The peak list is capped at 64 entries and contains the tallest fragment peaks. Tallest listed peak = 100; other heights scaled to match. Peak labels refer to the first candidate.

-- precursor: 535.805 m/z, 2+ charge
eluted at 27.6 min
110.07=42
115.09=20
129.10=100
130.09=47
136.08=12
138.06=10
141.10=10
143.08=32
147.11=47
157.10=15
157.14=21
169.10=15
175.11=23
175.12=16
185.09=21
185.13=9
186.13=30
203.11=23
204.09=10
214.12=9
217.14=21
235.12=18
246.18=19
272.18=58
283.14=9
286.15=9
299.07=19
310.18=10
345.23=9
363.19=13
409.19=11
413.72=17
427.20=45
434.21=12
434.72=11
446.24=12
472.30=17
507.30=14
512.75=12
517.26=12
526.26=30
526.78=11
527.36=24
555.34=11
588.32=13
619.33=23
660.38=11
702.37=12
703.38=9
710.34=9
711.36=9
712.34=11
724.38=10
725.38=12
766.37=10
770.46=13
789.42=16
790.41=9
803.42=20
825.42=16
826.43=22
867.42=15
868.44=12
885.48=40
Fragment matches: 147.11 [y(1) +K]; 246.18 [y(2) +V]; 527.36 [y(5) +PAL]; 770.46 [y(7) +NE]; 885.48 [y(8) +D]; 186.13 [b(2) +GK]; 712.34 [b(7)]; 825.42 [b(8) +L]; 129.10 [y(1)-H2O]; 130.09 [y(1)-NH3]; 169.10 [b(2)-NH3]; 283.14 [b(3)-H2O]
Assignment: GKDNEPALVK - very high
Chemical formula: C46H79N13O16; Monoisotopic mass: 1069.5768 Da; Intensity explained: 30%; Measured neutral mass: 1069.595 Da
Further peaks fit a co-eluting peptide: MITHQDIGR/2 at m/z 535.78, with 175.12 [y(1)]; 345.23 [y(3)]; 588.32 [y(5)]; 725.38 [y(6)]; 826.43 [y(7)]

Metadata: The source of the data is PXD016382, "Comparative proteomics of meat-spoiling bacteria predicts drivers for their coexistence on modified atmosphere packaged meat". Sample conditions: material: bacterial cells; medium: meat simulation medium; time: exponential growth phase. Proteins were digested with trypsin. Tandem mass spectra were obtained on Q Exactive HF-X by means of HCD fragmentation.